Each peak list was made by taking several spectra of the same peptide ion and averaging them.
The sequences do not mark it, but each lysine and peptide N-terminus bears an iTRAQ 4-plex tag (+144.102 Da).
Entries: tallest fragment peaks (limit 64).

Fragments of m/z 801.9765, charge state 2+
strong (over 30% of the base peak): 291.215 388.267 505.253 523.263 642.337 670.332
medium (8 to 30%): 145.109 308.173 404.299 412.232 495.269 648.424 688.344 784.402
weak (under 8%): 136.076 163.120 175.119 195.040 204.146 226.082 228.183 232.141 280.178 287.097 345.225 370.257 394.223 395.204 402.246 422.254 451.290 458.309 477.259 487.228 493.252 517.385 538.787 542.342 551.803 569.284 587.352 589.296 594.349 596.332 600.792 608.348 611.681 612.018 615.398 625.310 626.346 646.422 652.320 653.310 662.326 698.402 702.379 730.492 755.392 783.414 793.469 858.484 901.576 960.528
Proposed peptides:
1. SILEDRFPIPK	very high, 99%
Monoisotopic mass: 1601.9385 Da; Order not shown by the fragments: F7-P8
Peak assignments:
291.215  y1+
388.267  y2+
901.576  y6+
451.290  y6++
232.141  b1+
345.225  b2+
458.309  b3+
587.352  b4+
702.379  b5+
858.484  b6+
551.803  b8++
608.348  b9++
370.257  y2-H2O+
204.146  a1+
793.469  prec-NH3++
145.109  cleaved tag

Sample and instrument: The sample was obtained from Plasmodium falciparum. Spectra were acquired by HCD fragmentation.